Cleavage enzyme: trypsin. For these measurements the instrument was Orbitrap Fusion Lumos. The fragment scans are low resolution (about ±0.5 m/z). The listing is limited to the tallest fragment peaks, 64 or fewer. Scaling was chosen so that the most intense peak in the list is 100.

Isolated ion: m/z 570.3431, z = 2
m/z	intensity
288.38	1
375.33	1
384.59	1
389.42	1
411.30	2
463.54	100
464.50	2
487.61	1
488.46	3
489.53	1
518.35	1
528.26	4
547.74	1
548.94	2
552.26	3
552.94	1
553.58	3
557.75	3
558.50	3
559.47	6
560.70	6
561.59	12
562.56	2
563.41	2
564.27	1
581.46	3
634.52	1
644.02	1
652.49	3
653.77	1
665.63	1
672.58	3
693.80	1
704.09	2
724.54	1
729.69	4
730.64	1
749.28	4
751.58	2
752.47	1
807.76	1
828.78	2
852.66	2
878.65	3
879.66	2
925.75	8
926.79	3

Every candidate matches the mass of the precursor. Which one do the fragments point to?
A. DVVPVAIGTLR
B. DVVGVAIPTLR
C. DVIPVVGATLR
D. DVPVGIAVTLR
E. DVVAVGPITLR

Final answer: D, DVPVGIAVTLR.

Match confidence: very high, 99%
Assigned peaks:
y9^2+: 463.54
y4: 488.46
y4 13C: 489.53
y5: 559.47
p-H2O^2+: 561.59
b6: 581.46
b7: 652.49
y6: 672.58
y7: 729.69
y7 13C: 730.64
b8: 751.58
b8 13C: 752.47
y9: 925.75
y9 13C: 926.79